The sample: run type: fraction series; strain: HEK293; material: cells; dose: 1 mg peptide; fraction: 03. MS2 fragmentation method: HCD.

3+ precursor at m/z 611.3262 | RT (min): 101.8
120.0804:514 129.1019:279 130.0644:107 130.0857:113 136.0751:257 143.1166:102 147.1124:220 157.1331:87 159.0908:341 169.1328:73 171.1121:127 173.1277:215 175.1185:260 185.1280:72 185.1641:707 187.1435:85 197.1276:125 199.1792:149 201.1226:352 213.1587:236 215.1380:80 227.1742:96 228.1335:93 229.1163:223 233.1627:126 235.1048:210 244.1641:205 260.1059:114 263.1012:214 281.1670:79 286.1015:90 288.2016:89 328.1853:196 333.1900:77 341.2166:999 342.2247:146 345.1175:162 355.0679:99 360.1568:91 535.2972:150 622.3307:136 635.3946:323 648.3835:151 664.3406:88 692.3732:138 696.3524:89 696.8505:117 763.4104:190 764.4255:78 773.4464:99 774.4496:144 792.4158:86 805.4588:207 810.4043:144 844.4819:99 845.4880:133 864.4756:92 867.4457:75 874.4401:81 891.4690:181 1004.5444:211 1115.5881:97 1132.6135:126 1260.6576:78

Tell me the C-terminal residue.
Residue: lysine (K).

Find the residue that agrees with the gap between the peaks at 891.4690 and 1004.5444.
The distance between the peaks is 113.0754, which fits the residue mass of leucine or isoleucine (L/I), 113.0841.

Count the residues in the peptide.
The peptide has 16 residues.

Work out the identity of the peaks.
129.10 → y1-H2O
130.09 → y1-NH3
147.11 → y1
171.11 → y3++
185.16 → a2
213.16 → b2
244.16 → y2
328.19 → b3
341.22 → y3
360.16 → int. DLM
535.30 → y5
622.33 → y11-NH3++
648.38 → y6
696.35 → y12++
696.85 → y12++ M+1
763.41 → y7
810.40 → y14++
874.44 → y8-NH3
891.47 → y8
1004.54 → y9
1115.59 → y10-NH3
1132.61 → y10
1260.66 → y11

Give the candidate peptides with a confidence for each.
VLDLMQQLQDLGHPPK, 99%

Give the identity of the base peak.
m/z 341.2166 corresponds to y3, i.e. the last 3 residues (PPK), charge 1+.

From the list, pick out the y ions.
y1, y2, y3, y5, y6, y7, y8, y9, y10, y11, y12 and y14.

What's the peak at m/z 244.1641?
m/z 244.1641 is labelled y2, which refers to the last 2 residues (PK), charge 1+.